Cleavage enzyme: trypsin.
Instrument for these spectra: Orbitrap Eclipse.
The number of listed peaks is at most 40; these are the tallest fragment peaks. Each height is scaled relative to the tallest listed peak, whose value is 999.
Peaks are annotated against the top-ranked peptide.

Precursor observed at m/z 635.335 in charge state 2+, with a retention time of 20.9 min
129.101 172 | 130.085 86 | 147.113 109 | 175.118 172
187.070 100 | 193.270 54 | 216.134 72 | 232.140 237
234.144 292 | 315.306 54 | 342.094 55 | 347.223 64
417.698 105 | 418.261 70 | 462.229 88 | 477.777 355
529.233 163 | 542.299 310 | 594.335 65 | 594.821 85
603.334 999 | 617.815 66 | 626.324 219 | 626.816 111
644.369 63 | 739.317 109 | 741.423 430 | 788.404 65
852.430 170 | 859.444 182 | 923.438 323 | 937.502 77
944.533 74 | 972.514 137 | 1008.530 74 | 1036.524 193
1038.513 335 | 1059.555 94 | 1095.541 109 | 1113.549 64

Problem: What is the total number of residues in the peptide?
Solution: 11 residues long.

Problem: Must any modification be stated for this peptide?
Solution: Yes, this peptide has oxidation on M5.

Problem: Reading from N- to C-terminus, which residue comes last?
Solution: K, lysine.

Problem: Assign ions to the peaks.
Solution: 147.113: y1 +K, 234.144: y2 +S, 347.223: y3 +L, 418.261: y4 +A, 1113.549: y10, 739.317: b6, 923.438: b8 +IA, 462.229: b8++, 1036.524: b9 +L, 129.101: y1-H2O, 130.085: y1-NH3, 216.134: y2-H2O, 1095.541: y10-H2O, 788.404: b7-CH4SO, 417.698: b7-H2O++, 859.444: b8-CH4SO, 1059.555: b10-CH4SO, 1008.530: a9, 603.334: parent-CH4SO++, 626.324: parent-H2O++, 626.816: parent-NH3++

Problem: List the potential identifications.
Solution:
- RAYNM(ox)SIALSK (high, 99%)

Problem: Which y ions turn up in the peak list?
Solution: y1, y2, y3, y4 and y10.